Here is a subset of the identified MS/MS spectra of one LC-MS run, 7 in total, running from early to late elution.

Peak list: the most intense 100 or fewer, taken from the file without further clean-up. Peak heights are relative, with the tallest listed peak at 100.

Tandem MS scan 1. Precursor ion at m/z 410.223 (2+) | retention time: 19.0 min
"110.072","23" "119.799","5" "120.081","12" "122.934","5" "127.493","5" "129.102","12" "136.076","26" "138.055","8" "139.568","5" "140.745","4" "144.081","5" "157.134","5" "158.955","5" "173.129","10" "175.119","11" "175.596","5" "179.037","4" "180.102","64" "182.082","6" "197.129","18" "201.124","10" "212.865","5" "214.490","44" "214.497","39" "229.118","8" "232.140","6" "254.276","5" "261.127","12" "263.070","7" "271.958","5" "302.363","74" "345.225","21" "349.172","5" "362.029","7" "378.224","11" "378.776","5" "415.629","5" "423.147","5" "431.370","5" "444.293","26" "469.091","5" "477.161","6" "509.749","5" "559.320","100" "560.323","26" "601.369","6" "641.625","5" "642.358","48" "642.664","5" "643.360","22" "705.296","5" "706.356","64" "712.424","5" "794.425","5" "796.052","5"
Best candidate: IM[+15.9949]DVLGR
Reliability: almost certain
Mods: oxidation on M2; Backbone bonds with an ion: 6 of 6; Protein's organism: Legionella pneumophila
Matched peaks:
m/z 175.119: y1
m/z 197.129: b2-CH4SO
m/z 232.140: y2
m/z 261.127: b2
m/z 345.225: y3
m/z 378.224: parent-CH4SO²⁺
m/z 444.293: y4
m/z 559.320: y5
m/z 560.323: y5 isotope
m/z 642.358: y6-CH4SO
m/z 643.360: y6-CH4SO isotope
m/z 706.356: y6

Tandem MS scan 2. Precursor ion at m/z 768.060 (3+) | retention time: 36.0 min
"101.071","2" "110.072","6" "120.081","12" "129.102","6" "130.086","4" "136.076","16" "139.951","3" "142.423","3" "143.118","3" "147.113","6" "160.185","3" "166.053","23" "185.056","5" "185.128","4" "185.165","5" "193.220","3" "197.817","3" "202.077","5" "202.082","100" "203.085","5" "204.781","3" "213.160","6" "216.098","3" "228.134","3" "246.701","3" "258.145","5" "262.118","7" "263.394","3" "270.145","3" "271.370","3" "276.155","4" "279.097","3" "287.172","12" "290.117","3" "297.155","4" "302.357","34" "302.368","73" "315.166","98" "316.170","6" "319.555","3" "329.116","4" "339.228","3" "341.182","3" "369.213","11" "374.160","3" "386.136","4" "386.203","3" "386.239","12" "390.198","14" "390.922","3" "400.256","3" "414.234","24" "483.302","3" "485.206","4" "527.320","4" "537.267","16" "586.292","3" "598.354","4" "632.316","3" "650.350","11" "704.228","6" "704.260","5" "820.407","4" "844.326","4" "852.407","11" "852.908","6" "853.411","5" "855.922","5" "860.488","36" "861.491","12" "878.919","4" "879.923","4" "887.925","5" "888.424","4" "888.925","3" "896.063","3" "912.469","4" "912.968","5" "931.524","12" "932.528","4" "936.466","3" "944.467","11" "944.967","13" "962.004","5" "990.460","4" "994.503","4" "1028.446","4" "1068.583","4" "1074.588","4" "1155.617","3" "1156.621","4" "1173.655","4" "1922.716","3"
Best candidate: SNLVLAGGTDAM[+15.9949]SHAPLLFNEK at M+1
Reliability: almost certain
Mods: oxidation on M12; Backbone bonds with an ion: 14 of 21
Matched peaks:
m/z 110.072: immonium H
m/z 120.081: immonium F
m/z 129.102: y1-H2O
m/z 130.086: y1-NH3
m/z 147.113: y1
m/z 185.056: b2-NH3
m/z 185.128: int(LA)
m/z 185.165: int(LV-CO)
m/z 202.082: b2
m/z 203.085: b2 isotope
m/z 213.160: int(LV)
m/z 216.098: int(GGT)
m/z 228.134: int(NL)
m/z 258.145: y2-H2O
m/z 262.118: int(FN)
m/z 276.155: y2
m/z 287.172: a3
m/z 297.155: b3-H2O
m/z 315.166: b3
m/z 316.170: b3 isotope
m/z 386.239: a4
m/z 390.198: y3
m/z 414.234: b4
m/z 527.320: b5
m/z 537.267: y4
m/z 598.354: b6
m/z 650.350: y5
m/z 820.407: y16-CH4SO²⁺
m/z 852.407: y16²⁺
m/z 852.908: y16²⁺ isotope
m/z 853.411: y16²⁺ 2nd isotope
m/z 855.922: y17-CH4SO²⁺
m/z 860.488: y7
m/z 861.491: y7 isotope
m/z 878.919: y17-H2O²⁺
m/z 887.925: y17²⁺
m/z 888.424: y17²⁺ isotope
m/z 888.925: y17²⁺ 2nd isotope
m/z 912.469: y18-CH4SO²⁺
m/z 912.968: y18-CH4SO²⁺ isotope
m/z 931.524: y8
m/z 932.528: y8 isotope
m/z 944.467: y18²⁺
m/z 944.967: y18²⁺ isotope
m/z 1068.583: y9
m/z 1155.617: y10
m/z 1156.621: y10 isotope

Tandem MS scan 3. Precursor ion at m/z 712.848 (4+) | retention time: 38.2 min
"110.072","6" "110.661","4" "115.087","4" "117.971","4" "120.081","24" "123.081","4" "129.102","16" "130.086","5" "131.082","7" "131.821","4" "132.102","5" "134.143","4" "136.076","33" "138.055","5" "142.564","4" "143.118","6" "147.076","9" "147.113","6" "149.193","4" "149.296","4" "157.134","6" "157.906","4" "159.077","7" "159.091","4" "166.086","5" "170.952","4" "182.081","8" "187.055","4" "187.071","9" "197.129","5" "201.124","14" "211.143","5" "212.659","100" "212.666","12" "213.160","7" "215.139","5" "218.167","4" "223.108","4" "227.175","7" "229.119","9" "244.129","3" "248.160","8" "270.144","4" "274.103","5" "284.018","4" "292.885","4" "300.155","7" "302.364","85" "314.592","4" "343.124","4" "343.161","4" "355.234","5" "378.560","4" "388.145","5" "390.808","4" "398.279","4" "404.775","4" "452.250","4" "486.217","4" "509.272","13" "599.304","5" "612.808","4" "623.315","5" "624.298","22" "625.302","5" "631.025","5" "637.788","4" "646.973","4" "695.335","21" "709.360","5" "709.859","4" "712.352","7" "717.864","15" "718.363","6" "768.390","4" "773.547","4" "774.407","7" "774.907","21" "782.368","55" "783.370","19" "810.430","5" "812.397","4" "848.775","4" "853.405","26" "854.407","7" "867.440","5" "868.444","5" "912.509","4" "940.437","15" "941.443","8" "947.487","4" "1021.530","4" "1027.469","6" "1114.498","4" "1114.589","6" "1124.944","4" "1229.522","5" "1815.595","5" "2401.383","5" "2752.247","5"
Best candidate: DKEHIGLIDINGEIADSSSASADNFTK at M+1
Reliability: almost certain
Mods: none; Backbone bonds with an ion: 16 of 26
Matched peaks:
m/z 110.072: immonium H
m/z 120.081: immonium F
m/z 129.102: y1-H2O
m/z 130.086: y1-NH3
m/z 147.113: y1
m/z 244.129: b2
m/z 248.160: y2
m/z 274.103: int(ADS)
m/z 300.155: int(GEI)
m/z 343.161: int(DIN)
m/z 388.145: int(SADN)
m/z 509.272: y4
m/z 623.315: b5
m/z 624.298: y5
m/z 625.302: y5 isotope
m/z 695.335: y6
m/z 717.864: b13²⁺
m/z 718.363: b13²⁺ isotope
m/z 774.407: b14²⁺
m/z 774.907: b14²⁺ isotope
m/z 782.368: y7
m/z 783.370: y7 isotope
m/z 853.405: y8
m/z 854.407: y8 isotope
m/z 867.440: b16²⁺
m/z 940.437: y9
m/z 941.443: y9 isotope
m/z 1021.530: b9
m/z 1027.469: y10
m/z 1114.498: y11
m/z 1229.522: y12

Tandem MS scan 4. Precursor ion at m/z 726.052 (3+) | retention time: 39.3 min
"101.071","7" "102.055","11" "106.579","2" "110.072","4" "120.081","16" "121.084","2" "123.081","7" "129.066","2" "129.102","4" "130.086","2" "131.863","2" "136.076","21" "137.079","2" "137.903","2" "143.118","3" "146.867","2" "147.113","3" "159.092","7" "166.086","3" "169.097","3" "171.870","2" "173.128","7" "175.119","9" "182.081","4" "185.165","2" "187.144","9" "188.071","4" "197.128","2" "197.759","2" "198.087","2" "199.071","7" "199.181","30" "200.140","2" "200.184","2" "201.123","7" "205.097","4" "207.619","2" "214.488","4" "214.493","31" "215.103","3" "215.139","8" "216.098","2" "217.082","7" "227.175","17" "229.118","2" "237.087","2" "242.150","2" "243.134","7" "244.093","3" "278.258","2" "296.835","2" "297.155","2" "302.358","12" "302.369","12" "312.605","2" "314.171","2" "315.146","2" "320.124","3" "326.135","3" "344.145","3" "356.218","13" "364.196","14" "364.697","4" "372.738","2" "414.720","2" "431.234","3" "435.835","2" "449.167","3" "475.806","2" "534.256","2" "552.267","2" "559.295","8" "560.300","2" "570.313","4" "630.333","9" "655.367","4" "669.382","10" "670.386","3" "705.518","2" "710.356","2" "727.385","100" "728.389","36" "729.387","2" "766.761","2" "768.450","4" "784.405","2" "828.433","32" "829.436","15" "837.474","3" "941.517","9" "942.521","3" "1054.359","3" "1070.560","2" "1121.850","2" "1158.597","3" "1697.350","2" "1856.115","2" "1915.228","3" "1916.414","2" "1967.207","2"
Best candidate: ILEVDVVSYSELTPAQQQR at M+1
Reliability: almost certain
Mods: none; Backbone bonds with an ion: 13 of 18; Protein's organism: Legionella pneumophila
Matched peaks:
m/z 101.071: immonium Q
m/z 102.055: immonium E
m/z 136.076: immonium Y
m/z 137.079: immonium Y isotope
m/z 175.119: y1
m/z 199.181: a2
m/z 200.184: a2 isotope
m/z 227.175: b2
m/z 297.155: int(PAQ)
m/z 314.171: int(VDV)
m/z 326.135: int(EVD-H2O)
m/z 344.145: int(EVD)
m/z 356.218: b3
m/z 364.196: y6²⁺
m/z 364.697: y6²⁺ isotope
m/z 414.720: y7²⁺
m/z 431.234: y3
m/z 559.295: y4
m/z 560.300: y4 isotope
m/z 570.313: b5
m/z 630.333: y5
m/z 669.382: b6
m/z 670.386: b6 isotope
m/z 710.356: y6-NH3
m/z 768.450: b7
m/z 828.433: y7
m/z 829.436: y7 isotope
m/z 837.474: b8-H2O
m/z 941.517: y8
m/z 942.521: y8 isotope
m/z 1070.560: y9

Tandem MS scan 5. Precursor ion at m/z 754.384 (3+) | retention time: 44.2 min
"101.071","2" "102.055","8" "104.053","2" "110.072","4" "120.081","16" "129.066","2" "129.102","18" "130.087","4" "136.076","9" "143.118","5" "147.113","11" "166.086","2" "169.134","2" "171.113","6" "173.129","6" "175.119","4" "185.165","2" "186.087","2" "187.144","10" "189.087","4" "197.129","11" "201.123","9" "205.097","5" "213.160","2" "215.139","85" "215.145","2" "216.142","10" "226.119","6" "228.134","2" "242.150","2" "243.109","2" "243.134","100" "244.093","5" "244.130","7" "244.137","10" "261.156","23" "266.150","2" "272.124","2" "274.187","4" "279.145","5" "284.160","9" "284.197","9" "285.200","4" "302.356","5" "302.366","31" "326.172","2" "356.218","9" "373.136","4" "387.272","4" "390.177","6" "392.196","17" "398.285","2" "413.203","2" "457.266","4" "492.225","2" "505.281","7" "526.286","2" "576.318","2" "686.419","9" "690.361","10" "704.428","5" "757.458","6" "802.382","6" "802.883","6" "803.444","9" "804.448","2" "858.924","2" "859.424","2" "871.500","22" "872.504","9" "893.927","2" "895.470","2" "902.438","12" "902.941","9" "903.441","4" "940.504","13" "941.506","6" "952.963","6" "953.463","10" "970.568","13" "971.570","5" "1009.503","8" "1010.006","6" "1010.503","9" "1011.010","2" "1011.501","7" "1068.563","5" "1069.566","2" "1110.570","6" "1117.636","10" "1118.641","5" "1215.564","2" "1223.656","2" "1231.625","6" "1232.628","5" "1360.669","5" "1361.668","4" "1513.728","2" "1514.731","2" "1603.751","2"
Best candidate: LEITSLNEEYQHLNALMNK at M+1
Reliability: almost certain
Mods: none; Backbone bonds with an ion: 16 of 18; Protein's organism: Legionella pneumophila
Matched peaks:
m/z 101.071: immonium Q
m/z 102.055: immonium E
m/z 104.053: immonium M
m/z 110.072: immonium H
m/z 129.102: y1-H2O
m/z 130.087: y1-NH3
m/z 136.076: immonium Y
m/z 147.113: y1
m/z 173.129: int(SL-CO)
m/z 186.087: int(NA)
m/z 189.087: int(TS)
m/z 201.123: int(SL)
m/z 215.139: a2
m/z 216.142: a2 isotope
m/z 228.134: int(LN)
m/z 243.134: b2
m/z 244.093: int(NE)
m/z 244.130: y2-NH3
m/z 244.137: b2 isotope
m/z 261.156: y2
m/z 356.218: b3
m/z 373.136: int(NEE)
m/z 392.196: y3
m/z 457.266: b4
m/z 505.281: y4
m/z 526.286: b5-H2O
m/z 576.318: y5
m/z 690.361: y6
m/z 802.382: y13²⁺
m/z 802.883: y13²⁺ isotope
m/z 803.444: y7
m/z 804.448: y7 isotope
m/z 858.924: y14²⁺
m/z 859.424: y14²⁺ isotope
m/z 893.927: y15-NH3²⁺
m/z 902.438: y15²⁺
m/z 902.941: y15²⁺ isotope
m/z 903.441: y15²⁺ 2nd isotope
m/z 940.504: y8
m/z 941.506: y8 isotope
m/z 952.963: y16²⁺
m/z 953.463: y16²⁺ isotope
m/z 1009.503: y17²⁺
m/z 1010.006: y17²⁺ isotope
m/z 1010.503: y17²⁺ 2nd isotope
m/z 1011.010: y17²⁺ 3rd isotope
m/z 1068.563: y9
m/z 1069.566: y9 isotope
m/z 1231.625: y10
m/z 1232.628: y10 isotope
m/z 1360.669: y11
m/z 1361.668: y11 isotope
m/z 1603.751: y13

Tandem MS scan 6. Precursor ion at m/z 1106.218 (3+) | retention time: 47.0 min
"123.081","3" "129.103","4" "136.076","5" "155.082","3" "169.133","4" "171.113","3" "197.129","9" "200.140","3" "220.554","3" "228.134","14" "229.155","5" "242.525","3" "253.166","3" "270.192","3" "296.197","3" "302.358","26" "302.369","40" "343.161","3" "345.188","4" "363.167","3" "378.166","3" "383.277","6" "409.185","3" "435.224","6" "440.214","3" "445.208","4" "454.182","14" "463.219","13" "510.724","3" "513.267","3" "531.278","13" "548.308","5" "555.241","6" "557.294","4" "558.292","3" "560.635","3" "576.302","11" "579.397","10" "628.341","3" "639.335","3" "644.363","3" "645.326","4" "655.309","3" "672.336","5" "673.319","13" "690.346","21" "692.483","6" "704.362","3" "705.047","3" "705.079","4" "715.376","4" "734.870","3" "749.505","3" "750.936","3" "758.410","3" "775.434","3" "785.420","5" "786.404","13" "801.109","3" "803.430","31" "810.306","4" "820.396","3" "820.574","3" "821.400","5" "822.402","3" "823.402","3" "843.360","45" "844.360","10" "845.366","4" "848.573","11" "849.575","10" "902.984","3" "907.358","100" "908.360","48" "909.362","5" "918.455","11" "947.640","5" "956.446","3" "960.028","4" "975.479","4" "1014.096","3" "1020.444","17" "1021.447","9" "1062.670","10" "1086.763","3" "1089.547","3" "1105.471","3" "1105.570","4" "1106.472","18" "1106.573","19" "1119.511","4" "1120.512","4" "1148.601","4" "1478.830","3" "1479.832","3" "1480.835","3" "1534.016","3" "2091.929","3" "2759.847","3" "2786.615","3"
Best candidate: LRIPVIGVVDTNNSPDNIDYVIPGNDDSM[+15.9949]R at M+2
Reliability: highly likely
Competing matches: LRIPVIGVVDTNNSPDN[+0.9840]IDYVIPGNDDSM[+15.9949]R at M+1 - less likely
The 1 Da shift has two readings: isotope or deamidation.
Mods: oxidation on M29; Backbone bonds with an ion: 15 of 29; Protein's organism: Legionella pneumophila
Matched peaks under the best match:
m/z 136.076: immonium Y
m/z 253.166: b2-NH3
m/z 270.192: b2
m/z 343.161: int(DNI)
m/z 345.188: y3-CH4SO
m/z 378.166: int(DYV)
m/z 383.277: b3
m/z 409.185: y3
m/z 440.214: int(PDNI)
m/z 454.182: y8²⁺
m/z 510.724: y9²⁺
m/z 555.241: int(PDNID)
m/z 579.397: b5
m/z 692.483: b6
m/z 749.505: b7
m/z 810.306: y7
m/z 820.574: a8
m/z 843.360: y8-CH4SO
m/z 844.360: y8-CH4SO isotope
m/z 845.366: y8-CH4SO 2nd isotope
m/z 848.573: b8
m/z 849.575: b8 isotope
m/z 902.984: b17²⁺
m/z 907.358: y8
m/z 908.360: y8 isotope
m/z 909.362: y8 2nd isotope
m/z 947.640: b9
m/z 956.446: y9-CH4SO
m/z 1020.444: y9
m/z 1021.447: y9 isotope
m/z 1062.670: b10
m/z 1119.511: y10
m/z 1120.512: y10 isotope
m/z 1478.830: b14
m/z 1479.832: b14 isotope
m/z 1480.835: b14 2nd isotope

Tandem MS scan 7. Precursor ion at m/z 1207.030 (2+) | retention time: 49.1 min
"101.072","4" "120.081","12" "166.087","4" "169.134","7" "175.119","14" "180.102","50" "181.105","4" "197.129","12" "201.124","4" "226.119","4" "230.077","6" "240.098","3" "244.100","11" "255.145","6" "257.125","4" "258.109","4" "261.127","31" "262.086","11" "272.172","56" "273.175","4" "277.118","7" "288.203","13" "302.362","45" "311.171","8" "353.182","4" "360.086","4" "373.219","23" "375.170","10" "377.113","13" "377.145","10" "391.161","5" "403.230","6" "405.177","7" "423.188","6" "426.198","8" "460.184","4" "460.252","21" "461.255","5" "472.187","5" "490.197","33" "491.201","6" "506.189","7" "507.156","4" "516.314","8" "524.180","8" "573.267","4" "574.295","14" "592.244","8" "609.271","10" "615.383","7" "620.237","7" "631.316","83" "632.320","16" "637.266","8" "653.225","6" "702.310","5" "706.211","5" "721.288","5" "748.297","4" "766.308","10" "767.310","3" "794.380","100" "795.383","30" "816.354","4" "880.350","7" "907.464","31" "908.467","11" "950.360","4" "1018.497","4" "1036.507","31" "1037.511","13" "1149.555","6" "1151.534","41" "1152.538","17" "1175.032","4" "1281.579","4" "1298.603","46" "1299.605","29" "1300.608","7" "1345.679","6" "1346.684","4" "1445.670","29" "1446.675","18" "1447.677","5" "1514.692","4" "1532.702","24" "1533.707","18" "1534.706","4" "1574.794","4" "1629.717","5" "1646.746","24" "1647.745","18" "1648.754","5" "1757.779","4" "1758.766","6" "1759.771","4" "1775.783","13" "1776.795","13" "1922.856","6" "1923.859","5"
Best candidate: LM[+15.9949]NDFENSFFDEIYGNSTPR at M+1
Reliability: almost certain
Mods: oxidation on M2; Backbone bonds with an ion: 18 of 19; Protein's organism: Legionella pneumophila
Matched peaks:
m/z 120.081: immonium F
m/z 175.119: y1
m/z 197.129: b2-CH4SO
m/z 230.077: int(ND)
m/z 255.145: y2-NH3
m/z 261.127: b2
m/z 262.086: int(M[+15.9949]N)
m/z 272.172: y2
m/z 273.175: y2 isotope
m/z 277.118: int(FE)
m/z 311.171: b3-CH4SO
m/z 373.219: y3
m/z 375.170: b3
m/z 377.113: int(M[+15.9949]ND)
m/z 377.145: int(NDF)
m/z 391.161: int(FEN)
m/z 426.198: b4-CH4SO
m/z 460.252: y4
m/z 461.255: y4 isotope
m/z 472.187: b4-H2O
m/z 490.197: b4
m/z 491.201: b4 isotope
m/z 506.189: int(NDFE)
m/z 524.180: int(M[+15.9949]NDF)
m/z 573.267: b5-CH4SO
m/z 574.295: y5
m/z 609.271: a5
m/z 620.237: b5-NH3
m/z 631.316: y6
m/z 632.320: y6 isotope
m/z 637.266: b5
m/z 702.310: b6-CH4SO
m/z 748.297: b6-H2O
m/z 766.308: b6
m/z 767.310: b6 isotope
m/z 794.380: y7
m/z 795.383: y7 isotope
m/z 816.354: b7-CH4SO
m/z 880.350: b7
m/z 907.464: y8
m/z 908.467: y8 isotope
m/z 950.360: b8-NH3
m/z 1018.497: y9-H2O
m/z 1036.507: y9
m/z 1037.511: y9 isotope
m/z 1151.534: y10
m/z 1152.538: y10 isotope
m/z 1281.579: y11-NH3
m/z 1298.603: y11
m/z 1299.605: y11 isotope
m/z 1300.608: y11 2nd isotope
m/z 1445.670: y12
m/z 1446.675: y12 isotope
m/z 1447.677: y12 2nd isotope
m/z 1514.692: y13-H2O
m/z 1532.702: y13
m/z 1533.707: y13 isotope
m/z 1534.706: y13 2nd isotope
m/z 1629.717: y14-NH3
m/z 1646.746: y14
m/z 1647.745: y14 isotope
m/z 1648.754: y14 2nd isotope
m/z 1757.779: y15-H2O
m/z 1758.766: y15-NH3
m/z 1759.771: y15-NH3 isotope
m/z 1775.783: y15
m/z 1776.795: y15 isotope
m/z 1922.856: y16
m/z 1923.859: y16 isotope

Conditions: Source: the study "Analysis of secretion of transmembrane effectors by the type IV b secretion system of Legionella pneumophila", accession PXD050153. Sample origin: Legionella pneumophila. Digestion was done with trypsin. How were the spectra acquired? On Q Exactive, using HCD.